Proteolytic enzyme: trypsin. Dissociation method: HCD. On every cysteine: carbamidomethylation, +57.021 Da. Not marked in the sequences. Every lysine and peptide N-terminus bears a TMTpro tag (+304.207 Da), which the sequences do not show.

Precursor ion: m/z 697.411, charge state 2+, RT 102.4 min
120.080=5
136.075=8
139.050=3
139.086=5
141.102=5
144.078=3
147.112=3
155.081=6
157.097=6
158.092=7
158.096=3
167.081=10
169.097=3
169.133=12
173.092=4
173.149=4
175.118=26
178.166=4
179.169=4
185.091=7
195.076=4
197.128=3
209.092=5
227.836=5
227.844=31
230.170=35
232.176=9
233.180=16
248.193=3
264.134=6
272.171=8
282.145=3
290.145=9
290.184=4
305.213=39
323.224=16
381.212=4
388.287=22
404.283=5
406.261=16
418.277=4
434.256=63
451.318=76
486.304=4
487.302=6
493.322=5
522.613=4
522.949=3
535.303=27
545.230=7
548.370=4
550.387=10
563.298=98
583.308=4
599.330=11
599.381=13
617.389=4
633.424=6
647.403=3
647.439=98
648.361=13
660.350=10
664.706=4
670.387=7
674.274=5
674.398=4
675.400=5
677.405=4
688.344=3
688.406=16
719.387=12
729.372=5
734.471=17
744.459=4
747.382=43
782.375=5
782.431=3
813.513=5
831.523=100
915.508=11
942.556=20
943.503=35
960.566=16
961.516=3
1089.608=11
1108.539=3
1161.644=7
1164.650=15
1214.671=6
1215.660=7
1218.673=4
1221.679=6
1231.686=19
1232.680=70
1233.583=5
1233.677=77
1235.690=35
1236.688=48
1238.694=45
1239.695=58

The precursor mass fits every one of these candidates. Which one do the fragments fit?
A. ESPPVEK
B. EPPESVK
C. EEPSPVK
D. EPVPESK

Answer: C
Matches among the b and y ions: 4 for A, 5 for B, 11 for C and 4 for D.

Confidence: 99%
Ion assignments: 831.523 [y5] | 647.439 [y3] | 563.298 [b2] | 451.318 [y1] | 434.256 [b1] | 747.382 [b4] | 305.213 [whole tag] | 943.503 [b6] | 535.303 [a2] | 942.556 [y6-H2O] | 734.471 [y4] | 406.261 [a1] | 960.566 [y6] | 688.406 [precursor-H2O++] | 719.387 [a4] | 169.133 [int(PV-CO)] | 915.508 [a6] | 660.350 [b3] | 167.081 [int(PS-H2O)] | 550.387 [y2] | 185.091 [int(PS)] | 264.134 [int(PSP-H2O)] | 157.097 [int(PS-CO)] | 813.513 [y5-H2O] | 729.372 [b4-H2O] | 381.212 [int(PSPV)] | 282.145 [int(PSP)] | 197.128 [int(PV)]